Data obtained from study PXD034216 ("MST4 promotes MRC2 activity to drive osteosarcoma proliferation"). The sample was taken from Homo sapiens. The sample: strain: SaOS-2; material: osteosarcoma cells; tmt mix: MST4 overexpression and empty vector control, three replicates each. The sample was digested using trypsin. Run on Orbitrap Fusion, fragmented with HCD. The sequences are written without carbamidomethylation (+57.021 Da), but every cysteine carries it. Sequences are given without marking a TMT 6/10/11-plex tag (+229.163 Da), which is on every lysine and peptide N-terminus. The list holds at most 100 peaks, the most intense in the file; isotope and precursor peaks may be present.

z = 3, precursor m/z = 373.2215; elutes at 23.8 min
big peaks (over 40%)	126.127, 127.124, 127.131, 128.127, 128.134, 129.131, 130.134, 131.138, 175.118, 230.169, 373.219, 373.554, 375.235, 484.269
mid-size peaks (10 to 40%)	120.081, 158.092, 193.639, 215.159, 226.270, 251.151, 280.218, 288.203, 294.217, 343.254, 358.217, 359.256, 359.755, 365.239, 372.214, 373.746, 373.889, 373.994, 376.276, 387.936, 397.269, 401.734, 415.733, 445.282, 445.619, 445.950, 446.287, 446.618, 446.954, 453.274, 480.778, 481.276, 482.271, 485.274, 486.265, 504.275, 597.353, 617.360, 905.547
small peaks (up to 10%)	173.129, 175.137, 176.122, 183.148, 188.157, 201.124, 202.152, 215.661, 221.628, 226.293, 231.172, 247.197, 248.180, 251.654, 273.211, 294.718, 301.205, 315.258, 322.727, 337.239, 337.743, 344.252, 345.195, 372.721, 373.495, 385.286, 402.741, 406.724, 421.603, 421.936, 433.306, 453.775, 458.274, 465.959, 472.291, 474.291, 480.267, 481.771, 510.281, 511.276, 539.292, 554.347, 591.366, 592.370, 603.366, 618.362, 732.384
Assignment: RDLESLR
Confidence: almost certain
Other possibilities: none in contention
Formula: C44[13C]4H85N14[15N]O15
Calculated mass: 1116.6454 Da
Error: -2.4 ppm
Explained intensity: 58%
Bonds covered: 6 of 6
Observed mass: 1116.643 Da
Stretches of unproven order: none
Peak assignments: 126.127 = reporter, 127.124 = reporter, 127.131 = reporter, 128.127 = reporter, 128.134 = reporter, 129.131 = reporter, 130.134 = reporter, 131.138 = reporter, 158.092 = y1-NH3+, 175.118 = y1+, 176.122 = y1+ isotope, 193.639 = b1++, 230.169 = tag ion, 231.172 = tag ion isotope, 251.151 = b2++, 251.654 = b2++ isotope, 288.203 = y2+, 373.219 = p+++, 373.554 = p+++ isotope, 373.889 = p+++ 2nd isotope, 375.235 = y3+, 406.724 = b5-H2O++, 415.733 = b5++, 484.269 = b2-NH3+, 485.274 = b2-NH3+ isotope, 486.265 = y4-H2O+, 504.275 = y4+, 597.353 = b3-NH3+, 617.360 = y5+, 618.362 = y5+ isotope, 732.384 = y6+